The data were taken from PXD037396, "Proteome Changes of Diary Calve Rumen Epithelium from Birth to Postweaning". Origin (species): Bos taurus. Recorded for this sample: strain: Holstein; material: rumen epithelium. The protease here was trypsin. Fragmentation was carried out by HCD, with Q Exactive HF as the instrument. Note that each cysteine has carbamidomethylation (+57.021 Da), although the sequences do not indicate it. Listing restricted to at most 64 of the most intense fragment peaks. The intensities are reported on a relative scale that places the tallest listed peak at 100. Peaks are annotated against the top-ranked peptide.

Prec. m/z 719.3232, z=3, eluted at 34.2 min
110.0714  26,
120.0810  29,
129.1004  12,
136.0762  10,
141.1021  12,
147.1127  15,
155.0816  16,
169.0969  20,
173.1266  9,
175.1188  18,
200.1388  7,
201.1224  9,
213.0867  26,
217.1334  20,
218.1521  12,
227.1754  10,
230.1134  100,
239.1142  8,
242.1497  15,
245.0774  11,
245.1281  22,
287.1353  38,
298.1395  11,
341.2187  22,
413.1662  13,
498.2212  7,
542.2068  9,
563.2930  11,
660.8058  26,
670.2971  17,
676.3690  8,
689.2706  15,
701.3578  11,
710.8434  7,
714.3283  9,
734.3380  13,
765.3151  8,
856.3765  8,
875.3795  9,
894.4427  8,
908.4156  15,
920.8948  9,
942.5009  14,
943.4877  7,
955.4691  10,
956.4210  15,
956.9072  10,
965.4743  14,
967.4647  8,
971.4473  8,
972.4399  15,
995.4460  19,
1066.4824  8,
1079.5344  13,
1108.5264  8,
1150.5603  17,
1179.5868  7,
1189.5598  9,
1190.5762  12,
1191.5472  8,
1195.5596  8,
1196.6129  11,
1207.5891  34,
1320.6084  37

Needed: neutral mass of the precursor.
2154.948 Da [(m/z − 1.00728) × 3].

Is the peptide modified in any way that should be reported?
No, nothing to report.

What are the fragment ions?
147.1127	y1
218.1521	y2
714.3283	y6
908.4156	y8
995.4460	y9
498.2212	y9++
1108.5264	y10
1320.6084	y12
660.8058	y12++
734.3380	y13++
856.3765	y15++
920.8948	y16++
956.4210	y17++
670.2971	y18+++
245.1281	b2
689.2706	b6
129.1004	y1-H2O
200.1388	y2-H2O
201.1224	y2-NH3
217.1334	a2
298.1395	int PAE
413.1662	int PAED
542.2068	int PAEDE
110.0714	imm. H
120.0810	imm. F

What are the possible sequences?
FPAEDEFPDLSGHNNHMAK - confident, 99%